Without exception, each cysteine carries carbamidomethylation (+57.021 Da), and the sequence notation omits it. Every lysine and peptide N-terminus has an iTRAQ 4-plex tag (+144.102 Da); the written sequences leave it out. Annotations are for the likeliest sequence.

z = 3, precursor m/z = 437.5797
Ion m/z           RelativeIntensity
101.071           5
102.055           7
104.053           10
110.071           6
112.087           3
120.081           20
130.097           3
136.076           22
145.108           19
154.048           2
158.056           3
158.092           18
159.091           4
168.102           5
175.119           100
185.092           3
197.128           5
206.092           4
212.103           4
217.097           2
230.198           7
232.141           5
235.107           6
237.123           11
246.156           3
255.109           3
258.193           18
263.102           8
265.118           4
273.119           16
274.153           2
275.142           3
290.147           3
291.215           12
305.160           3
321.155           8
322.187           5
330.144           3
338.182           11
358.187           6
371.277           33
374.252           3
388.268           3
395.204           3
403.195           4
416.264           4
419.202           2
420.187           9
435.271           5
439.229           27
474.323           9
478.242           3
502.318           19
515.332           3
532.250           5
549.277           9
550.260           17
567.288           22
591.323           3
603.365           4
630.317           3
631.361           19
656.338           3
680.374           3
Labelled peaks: 175.119 [y1], 338.182 [y2], 439.229 [y3], 567.288 [y4], 680.374 [y5], 258.193 [b1], 371.277 [b2], 502.318 [b3], 631.361 [b4], 158.092 [y1-NH3], 321.155 [y2-NH3], 549.277 [y4-H2O], 550.260 [y4-NH3], 275.142 [y4-H2O(2+)], 230.198 [a1], 474.323 [a3], 603.365 [a4], 237.123 [int. TY-CO], 265.118 [int. TY], 101.071 [Imm-Q], 102.055 [Imm-E], 104.053 [Imm-M], 112.087 [Imm-R-NH3], 136.076 [Imm-Y], 145.108 [whole tag]
Possible sequences:
* ILMELQTYR (0.99)
Modified residues: only the fixed ones; Formula: C56[13C]3H99N14[15N]O16S; Calculated mass: 1309.7186 Da; Precursor error: -1.0 ppm; Explained intensity: 68%; Observed mass: 1309.717 Da; Termini: one end was not made by the enzyme

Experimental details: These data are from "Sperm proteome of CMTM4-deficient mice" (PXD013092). The biological material was derived from Mus musculus. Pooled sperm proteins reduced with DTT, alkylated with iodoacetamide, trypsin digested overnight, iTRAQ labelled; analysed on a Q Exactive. The sample: material: sperm; itraq mix: Cmtm4 knockout and wild type. Protease: trypsin. The instrument used was Q Exactive.